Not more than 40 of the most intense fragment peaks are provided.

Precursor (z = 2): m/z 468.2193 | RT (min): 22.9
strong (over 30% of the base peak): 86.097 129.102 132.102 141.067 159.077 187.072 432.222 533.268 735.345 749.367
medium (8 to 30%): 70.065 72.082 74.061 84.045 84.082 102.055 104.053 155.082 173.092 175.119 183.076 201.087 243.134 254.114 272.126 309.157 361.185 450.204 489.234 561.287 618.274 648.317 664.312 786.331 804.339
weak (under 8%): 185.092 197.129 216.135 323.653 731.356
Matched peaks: y1+ +R = 175.12 | y3+ +AD = 361.19 | y4+ +A = 432.22 | y5+ +T = 533.27 | y6+ +M = 664.31 | y7+ +A = 735.35 | b2+ +EA = 201.09 | b3+ +A = 272.13 | y6-H2O++ = 323.65 | b2-H2O+ = 183.08 | b3-H2O+ = 254.11 | a1+ = 102.06 | a2+ = 173.09 | T immonium = 74.06 | E-H2O immonium = 84.05 | M immonium = 104.05
What it could be:
1. EAAMTAADR (confidence 90%)
Mods: none
Calculated mass: 934.4178 Da
Precursor neutral mass: 934.424 Da
Order not shown by the fragments: E1-A2, A7-D8

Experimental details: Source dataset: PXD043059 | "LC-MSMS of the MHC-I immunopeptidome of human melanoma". Taxon: Homo sapiens. Experimental condition: extract: MHC class I immunoprecipitated peptides. There was no protease digestion in this experiment. Instrument | orbitrap.